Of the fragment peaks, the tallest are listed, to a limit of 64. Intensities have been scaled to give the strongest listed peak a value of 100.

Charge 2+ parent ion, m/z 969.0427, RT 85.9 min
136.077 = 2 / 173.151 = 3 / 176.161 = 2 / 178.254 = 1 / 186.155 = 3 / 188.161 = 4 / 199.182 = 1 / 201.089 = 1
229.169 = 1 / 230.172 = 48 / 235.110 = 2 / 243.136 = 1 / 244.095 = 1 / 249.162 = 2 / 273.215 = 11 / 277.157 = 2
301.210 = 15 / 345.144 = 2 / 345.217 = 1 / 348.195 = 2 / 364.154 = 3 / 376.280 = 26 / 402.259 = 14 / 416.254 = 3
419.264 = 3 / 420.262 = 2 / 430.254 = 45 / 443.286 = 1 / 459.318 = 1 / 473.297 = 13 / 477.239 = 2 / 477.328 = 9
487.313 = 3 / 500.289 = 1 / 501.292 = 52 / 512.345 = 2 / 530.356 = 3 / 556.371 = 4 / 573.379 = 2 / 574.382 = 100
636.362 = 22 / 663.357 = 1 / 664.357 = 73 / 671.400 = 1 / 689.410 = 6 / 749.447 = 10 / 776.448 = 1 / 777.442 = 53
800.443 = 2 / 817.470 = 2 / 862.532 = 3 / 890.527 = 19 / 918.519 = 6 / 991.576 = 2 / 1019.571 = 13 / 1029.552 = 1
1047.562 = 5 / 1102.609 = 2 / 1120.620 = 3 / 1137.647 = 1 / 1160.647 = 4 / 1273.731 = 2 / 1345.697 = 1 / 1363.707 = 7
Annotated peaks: y1+ 376.280, y2+ 477.328, y3+ 574.382, y4+ 689.410, y5+ 817.470, y6+ 918.519, y7+ 1047.562, y8+ 1160.647, y9+ 1273.731, b1+ 301.210, b2+ 430.254, b3+ 501.292, b4+ 664.357, b5+ 777.442, b6+ 890.527, b7+ 1019.571, b8+ 1120.620, b10+ 1363.707, y2-H2O+ 459.318, y3-H2O+ 556.371, y4-H2O+ 671.400, y5-NH3+ 800.443, y7-H2O+ 1029.552, b8-H2O+ 1102.609, b10-H2O+ 1345.697, a1+ 273.215, a2+ 402.259, a3+ 473.297, a4+ 636.362, a5+ 749.447, a6+ 862.532, a7+ 991.576, int(EA) 201.089, int(AY) 235.110, int(IE) 243.136, int(QD) 244.095, int(YL-CO) 249.162, int(YL) 277.157, int(TQD) 345.144, int(AYL) 348.195, int(EAY) 364.154, int(EAYL) 477.239, immonium Y 136.077, cleaved tag 230.172
Candidates:
1. [+229.1629]-AEAYLIETQDPTK[+229.1629]: firm, 99%
Mods: a TMT 6/10/11-plex tag on the N-terminus and a TMT 6/10/11-plex tag on K13
Calculated mass: 1936.0559 Da
Precursor error: +7.7 ppm
Intensity explained: 93%
Bonds covered: 12 of 12
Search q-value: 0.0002
Source protein: Major membrane immunogen, membrane-anchored lipoprotein (Dhaf_1503, B8FP30)
Organism: Desulfitobacterium hafniense
Order taken from the database: none

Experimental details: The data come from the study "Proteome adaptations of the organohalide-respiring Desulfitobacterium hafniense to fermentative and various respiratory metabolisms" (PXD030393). The specimen is from Desulfitobacterium hafniense DCB-2. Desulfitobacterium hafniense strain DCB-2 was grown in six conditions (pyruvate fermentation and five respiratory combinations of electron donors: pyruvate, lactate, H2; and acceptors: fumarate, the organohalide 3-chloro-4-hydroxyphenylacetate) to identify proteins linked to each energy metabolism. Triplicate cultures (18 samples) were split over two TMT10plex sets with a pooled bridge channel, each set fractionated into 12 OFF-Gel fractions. The protein sample was treated with trypsin for digestion. The fragmentation method was HCD, and the measurements were made on Orbitrap Fusion Lumos.